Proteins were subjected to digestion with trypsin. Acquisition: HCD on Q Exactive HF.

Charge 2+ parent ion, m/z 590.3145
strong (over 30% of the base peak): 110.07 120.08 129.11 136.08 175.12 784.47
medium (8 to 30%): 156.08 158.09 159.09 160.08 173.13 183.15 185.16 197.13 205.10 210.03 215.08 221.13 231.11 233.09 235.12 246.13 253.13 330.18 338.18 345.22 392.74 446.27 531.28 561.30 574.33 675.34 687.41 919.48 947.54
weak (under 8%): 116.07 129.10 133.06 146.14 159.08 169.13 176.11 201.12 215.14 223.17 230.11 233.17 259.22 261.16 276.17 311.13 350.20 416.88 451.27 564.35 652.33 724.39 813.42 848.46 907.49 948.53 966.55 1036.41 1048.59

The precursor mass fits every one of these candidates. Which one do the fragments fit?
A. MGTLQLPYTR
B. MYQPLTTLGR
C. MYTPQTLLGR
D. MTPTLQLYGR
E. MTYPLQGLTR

Chosen: E (MTYPLQGLTR). A count of matched b and y ions gives 3 for A, 4 for B, 6 for C, 4 for D and 9 for E.

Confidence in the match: almost certain
Explained peaks:
175.12: y1
276.17: y2
446.27: y4
574.33: y5
687.41: y6
784.47: y7
392.74: y7^2+
1048.59: y9
233.09: b2
158.09: y1-17
215.08: b2-18
205.10: a2
136.08: imm. Y